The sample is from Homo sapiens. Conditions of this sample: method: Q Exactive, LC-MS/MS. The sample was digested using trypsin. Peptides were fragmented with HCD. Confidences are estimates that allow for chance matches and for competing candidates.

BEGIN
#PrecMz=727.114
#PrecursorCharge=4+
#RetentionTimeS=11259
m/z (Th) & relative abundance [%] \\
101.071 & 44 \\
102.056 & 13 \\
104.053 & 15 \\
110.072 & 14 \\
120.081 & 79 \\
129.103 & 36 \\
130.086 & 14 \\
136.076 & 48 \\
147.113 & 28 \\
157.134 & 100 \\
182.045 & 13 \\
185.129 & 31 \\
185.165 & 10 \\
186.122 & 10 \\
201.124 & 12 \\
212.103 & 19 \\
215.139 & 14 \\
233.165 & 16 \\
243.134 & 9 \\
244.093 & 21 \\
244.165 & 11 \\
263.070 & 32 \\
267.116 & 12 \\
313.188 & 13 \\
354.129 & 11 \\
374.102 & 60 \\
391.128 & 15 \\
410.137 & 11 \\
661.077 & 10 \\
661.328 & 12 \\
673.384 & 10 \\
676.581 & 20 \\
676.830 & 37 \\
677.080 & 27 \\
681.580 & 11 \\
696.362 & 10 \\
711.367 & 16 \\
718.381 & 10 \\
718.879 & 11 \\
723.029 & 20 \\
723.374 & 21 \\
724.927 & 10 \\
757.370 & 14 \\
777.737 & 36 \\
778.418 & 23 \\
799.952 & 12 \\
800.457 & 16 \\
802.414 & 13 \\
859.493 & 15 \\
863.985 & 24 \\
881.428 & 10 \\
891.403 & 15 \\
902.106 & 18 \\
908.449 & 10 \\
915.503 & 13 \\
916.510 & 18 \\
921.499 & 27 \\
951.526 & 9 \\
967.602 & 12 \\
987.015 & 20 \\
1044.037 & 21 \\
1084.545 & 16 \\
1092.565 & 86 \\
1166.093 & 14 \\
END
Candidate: AIQDM(ox)FPNMDQEVIRSVLEAQRGNK
Confidence: confident, 99%
Mods: oxidation on M5
Chemical formula: C122H201N37O41S2
Calculated mass: 2904.4222 Da
Explained intensity: 57%
Bonds covered: 12 of 24
From protein: Toll-interacting protein (TOLLIP, Q9H0E2)
Location: 236-260
Species: Homo sapiens
Order not fixed by the main ion series: A1-I2, D4-M5, E12-V17, E19-N24
Ion assignments:
* 101.071 = imm. Q
* 102.056 = imm. E
* 104.053 = imm. M
* 120.081 = imm. F
* 129.103 = y1-H2O
* 130.086 = y1-NH3
* 147.113 = y1
* 157.134 = a2
* 185.129 = b2
* 212.103 = internal-PN
* 215.139 = internal-LE-CO
* 243.134 = internal-LE
* 244.093 = internal-QD
* 263.070 = internal-DM(ox)
* 313.188 = b3
* 391.128 = internal-QDM(ox)
* 410.137 = internal-DM(ox)F
* 696.362 = y18³⁺
* 777.737 = y20³⁺
* 799.952 = y14²⁺
* 800.457 = y14²⁺+i
* 802.414 = y7
* 863.985 = y15²⁺
* 915.503 = y8
* 921.499 = y16²⁺
* 987.015 = y17²⁺
* 1044.037 = y18²⁺
* 1092.565 = y19²⁺
* 1166.093 = y20²⁺